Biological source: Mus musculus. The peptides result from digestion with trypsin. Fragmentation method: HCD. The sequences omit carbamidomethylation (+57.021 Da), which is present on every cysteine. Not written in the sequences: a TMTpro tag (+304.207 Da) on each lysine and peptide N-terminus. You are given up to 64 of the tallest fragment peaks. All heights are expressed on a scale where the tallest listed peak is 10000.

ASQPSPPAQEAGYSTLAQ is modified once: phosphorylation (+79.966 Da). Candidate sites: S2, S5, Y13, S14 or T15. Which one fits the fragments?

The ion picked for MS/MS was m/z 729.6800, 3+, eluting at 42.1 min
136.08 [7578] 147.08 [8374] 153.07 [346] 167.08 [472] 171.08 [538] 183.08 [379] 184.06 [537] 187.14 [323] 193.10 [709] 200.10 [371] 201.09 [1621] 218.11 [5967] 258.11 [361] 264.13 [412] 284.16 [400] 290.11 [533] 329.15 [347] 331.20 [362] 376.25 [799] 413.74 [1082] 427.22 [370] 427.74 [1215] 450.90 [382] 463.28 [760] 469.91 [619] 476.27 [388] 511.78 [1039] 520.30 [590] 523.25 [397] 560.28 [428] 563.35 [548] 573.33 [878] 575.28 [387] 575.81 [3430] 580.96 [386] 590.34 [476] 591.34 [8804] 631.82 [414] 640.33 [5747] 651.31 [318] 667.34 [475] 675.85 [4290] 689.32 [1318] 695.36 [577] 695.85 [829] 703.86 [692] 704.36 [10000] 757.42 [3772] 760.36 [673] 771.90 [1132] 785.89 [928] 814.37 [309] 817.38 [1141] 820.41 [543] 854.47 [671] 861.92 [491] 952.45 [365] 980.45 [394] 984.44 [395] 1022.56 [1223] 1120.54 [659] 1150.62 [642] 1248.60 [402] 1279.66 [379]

Result: site S5, ASQPS[Phospho]PPAQEAGYSTLAQ. The signal assigned to b2 at 463.28 and b3 at 591.34 is compatible with S5 and not with S2. A fit to b6 at 952.45, b8 at 1120.54 and b9 at 1248.60 is obtained with S5 and not with Y13. It is S5, and not S14, that fits b6 at 952.45 and b9 at 1248.60.

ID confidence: 99%
Ions assigned: y1 (147.08), y2 (218.11), y3 (331.20), b1 (376.25), b2 (463.28), b3 (591.34), b6 (952.45), b8 (1120.54), b9 (1248.60), y2-H2O (200.10), y2-NH3 (201.09), b3-H2O (573.33), b5-H3PO4 (757.42), b6-H3PO4 (854.47), b8-H3PO4 (1022.56), b9-H3PO4 (1150.62), b10-H3PO4 (1279.66), a3 (563.35), internal-QE (258.11), internal-AQE (329.15), internal-PPAQE (523.25), immonium Y (136.08)